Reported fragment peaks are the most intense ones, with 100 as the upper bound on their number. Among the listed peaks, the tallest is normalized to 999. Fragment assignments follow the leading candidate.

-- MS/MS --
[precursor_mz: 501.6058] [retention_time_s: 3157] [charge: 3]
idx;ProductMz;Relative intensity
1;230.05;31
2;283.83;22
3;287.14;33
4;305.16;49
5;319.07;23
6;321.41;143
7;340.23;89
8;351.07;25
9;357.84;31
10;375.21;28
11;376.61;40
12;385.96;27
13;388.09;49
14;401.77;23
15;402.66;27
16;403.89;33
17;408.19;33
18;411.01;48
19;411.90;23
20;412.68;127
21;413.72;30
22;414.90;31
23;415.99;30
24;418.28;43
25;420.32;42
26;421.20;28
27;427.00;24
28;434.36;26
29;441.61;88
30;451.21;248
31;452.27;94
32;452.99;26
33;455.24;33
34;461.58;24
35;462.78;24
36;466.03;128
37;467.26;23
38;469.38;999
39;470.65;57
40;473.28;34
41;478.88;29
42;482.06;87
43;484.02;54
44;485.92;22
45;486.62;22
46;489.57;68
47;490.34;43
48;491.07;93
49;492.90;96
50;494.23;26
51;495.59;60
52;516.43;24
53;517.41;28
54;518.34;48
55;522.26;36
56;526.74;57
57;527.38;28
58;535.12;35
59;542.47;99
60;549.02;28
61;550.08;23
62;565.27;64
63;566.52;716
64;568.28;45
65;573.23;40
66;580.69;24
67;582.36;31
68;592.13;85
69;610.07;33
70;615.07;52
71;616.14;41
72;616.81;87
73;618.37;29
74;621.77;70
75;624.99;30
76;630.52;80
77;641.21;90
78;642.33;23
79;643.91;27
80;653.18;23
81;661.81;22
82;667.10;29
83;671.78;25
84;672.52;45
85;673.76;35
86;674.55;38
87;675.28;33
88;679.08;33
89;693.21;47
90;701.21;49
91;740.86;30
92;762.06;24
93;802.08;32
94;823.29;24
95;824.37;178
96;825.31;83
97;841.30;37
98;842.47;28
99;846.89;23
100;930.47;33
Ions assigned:
y3 2+: 340.23
b4 2+: 412.68
y1: 451.21
y5 2+ or b5 2+: 469.38
y2: 566.52
b4: 824.37
b4 13C: 825.31
Proposed peptide: (+304.21)-M(+15.99)NEELDK(+304.21)
Confidence: 90%
Next best: nothing close
Mods: a TMTpro tag on the N-terminus, oxidation on M1 and a TMTpro tag on K7; Molecular formula: C51[13C]14H109N11[15N]4O22S; Monoisotopic mass: 1501.7943 Da; Error: +0.8 ppm; Explained intensity: 38%; Backbone bonds with an ion: 3 of 6; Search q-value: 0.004; Protein: Platelet-activating factor acetylhydrolase IB subunit beta (Pafah1b1, P63005); Organism: Mus musculus; Observed mass: 1501.796 Da

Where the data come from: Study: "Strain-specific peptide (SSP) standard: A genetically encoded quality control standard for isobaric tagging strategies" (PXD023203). Species: Mus musculus. Recorded for this sample: material: liver; mixed channels: liver from 8 mouse strains (129S1/SvImJ, A/J, C57BL/6J, CAST/EiJ, NOD/ShiLtJ, NZO/HlLtJ, PWK/PhJ, WSB/EiJ). Protease used: trypsin. Instrument: Orbitrap Eclipse (fragmentation by CID). MS2 resolution: low (0.5 m/z tolerance).